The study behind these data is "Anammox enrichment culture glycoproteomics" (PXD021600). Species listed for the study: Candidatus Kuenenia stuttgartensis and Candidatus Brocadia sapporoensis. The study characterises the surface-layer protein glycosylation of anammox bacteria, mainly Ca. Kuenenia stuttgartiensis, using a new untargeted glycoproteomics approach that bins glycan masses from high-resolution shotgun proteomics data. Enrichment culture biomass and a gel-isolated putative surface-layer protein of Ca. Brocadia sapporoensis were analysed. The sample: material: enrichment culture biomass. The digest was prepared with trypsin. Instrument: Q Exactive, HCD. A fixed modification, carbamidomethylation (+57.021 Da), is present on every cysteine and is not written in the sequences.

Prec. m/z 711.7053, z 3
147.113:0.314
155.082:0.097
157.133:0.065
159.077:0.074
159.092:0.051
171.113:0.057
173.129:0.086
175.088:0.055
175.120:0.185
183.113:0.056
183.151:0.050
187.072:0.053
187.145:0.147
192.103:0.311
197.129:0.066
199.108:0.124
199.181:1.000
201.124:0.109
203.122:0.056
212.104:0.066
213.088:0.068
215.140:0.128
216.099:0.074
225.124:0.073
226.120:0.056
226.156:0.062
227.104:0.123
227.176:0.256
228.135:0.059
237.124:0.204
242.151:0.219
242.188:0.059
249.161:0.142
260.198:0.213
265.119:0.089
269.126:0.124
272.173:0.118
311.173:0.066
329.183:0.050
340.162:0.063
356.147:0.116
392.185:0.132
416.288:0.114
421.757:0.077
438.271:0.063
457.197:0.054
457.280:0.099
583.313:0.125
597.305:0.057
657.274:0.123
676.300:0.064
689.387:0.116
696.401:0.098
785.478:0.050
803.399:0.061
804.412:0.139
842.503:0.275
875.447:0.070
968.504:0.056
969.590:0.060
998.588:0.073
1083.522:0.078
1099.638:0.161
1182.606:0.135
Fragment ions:
147.113	y_1
260.198	y_2
187.145	y_3++
842.503	y_7
421.757	y_7++
998.588	y_9
1099.638	y_10
265.119	b_2
242.188	y_2-H2O
237.124	a_2
356.147	int(PEE)
457.197	int(TPEE)
583.313	int(PKEDI)
657.274	int(PEETEA)
Plausible peptides:
  YTPEETEAITGVPKEDIIK 0.90
Calculated mass: 2132.0889 Da | Mass error: +2.4 ppm | Bonds covered: 7 of 18